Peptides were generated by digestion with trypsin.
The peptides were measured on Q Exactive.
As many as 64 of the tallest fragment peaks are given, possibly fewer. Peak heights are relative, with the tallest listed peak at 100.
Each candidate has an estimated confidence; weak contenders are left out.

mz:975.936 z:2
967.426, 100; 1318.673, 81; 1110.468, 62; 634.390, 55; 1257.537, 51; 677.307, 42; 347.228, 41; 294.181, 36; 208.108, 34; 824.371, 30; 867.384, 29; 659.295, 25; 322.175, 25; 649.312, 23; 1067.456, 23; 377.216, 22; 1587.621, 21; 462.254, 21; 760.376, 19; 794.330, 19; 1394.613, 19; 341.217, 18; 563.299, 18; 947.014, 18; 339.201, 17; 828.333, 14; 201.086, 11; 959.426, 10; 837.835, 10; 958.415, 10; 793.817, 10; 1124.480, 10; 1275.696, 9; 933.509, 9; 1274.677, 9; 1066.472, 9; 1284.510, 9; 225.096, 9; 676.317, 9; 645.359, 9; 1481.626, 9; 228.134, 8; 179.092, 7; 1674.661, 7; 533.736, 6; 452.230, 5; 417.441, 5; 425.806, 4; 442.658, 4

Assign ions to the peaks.
208.108 b2-18, 225.096 int(SH), 322.175 b3-17, 339.201 b3, 347.228 y3, 452.230 b4-18, 462.254 y4, 533.736 b10-18^2, 563.299 y5, 676.317 b6-18, 677.307 b6-17, 793.817 b15-18^2, 824.371 b7-17, 867.384 y8, 967.426 precursor-17^2, 1066.472 b10-18, 1067.456 b10-17, 1110.468 y11, 1124.480 b11-17, 1257.537 y12, 1284.510 b12-17, 1481.626 y14, 1587.621 b15-17

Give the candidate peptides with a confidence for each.
QPIMSHFGGEGC[+57.0215]STDSIK
Assignment confidence: 99%
Next best: none

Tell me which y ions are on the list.
y3, y4, y5, y8, y11, y12 and y14.

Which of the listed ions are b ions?
b3.

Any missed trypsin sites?
Zero.